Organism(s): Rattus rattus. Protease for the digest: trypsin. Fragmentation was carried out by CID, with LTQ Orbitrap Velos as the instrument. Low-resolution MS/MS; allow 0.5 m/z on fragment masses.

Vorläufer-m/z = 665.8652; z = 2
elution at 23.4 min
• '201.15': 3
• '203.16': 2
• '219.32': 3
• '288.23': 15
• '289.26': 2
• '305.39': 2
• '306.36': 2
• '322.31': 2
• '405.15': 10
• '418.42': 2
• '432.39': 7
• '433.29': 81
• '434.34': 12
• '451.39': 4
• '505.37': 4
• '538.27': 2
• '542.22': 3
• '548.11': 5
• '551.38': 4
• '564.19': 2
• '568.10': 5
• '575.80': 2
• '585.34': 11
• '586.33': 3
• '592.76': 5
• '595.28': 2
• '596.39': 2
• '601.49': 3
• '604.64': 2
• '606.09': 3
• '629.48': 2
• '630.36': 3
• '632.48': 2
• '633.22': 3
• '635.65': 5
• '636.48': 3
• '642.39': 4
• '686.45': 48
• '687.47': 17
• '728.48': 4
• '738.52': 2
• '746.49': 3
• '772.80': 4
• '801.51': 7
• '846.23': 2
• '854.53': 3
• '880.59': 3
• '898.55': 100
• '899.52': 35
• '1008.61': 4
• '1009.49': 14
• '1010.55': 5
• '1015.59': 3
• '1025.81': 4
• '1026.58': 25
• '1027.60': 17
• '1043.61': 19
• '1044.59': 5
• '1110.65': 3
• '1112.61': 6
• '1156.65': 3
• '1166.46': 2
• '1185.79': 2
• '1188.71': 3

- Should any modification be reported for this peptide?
  Yes, this peptide carries an iTRAQ 8-plex tag on the N-terminus.

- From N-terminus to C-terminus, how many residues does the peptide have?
  9 residues.

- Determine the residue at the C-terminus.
  The residue is arginine (R).

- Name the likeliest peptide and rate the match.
  [iTRAQ8plex]-QPDTPAELR
Conf.: 99%
Runners-up: none found

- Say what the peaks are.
  898.55 = y8, 433.29 = b1, 686.45 = y6, 899.52 = y8 iso1, 1026.58 = b7-NH3, 1043.61 = b7, 687.47 = y6 iso1, 1027.60 = b7-NH3 iso1, 288.23 = y2, 434.34 = b1 iso1, 585.34 = y5, 801.51 = y7, 1044.59 = b7 iso1, 728.48 = b4-H2O, 880.59 = y8-H2O, 1156.65 = b8, 1015.59 = a7, 746.49 = b4, 586.33 = y5 iso1

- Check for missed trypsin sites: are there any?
  No.

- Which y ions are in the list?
  y2, y5, y6, y7 and y8.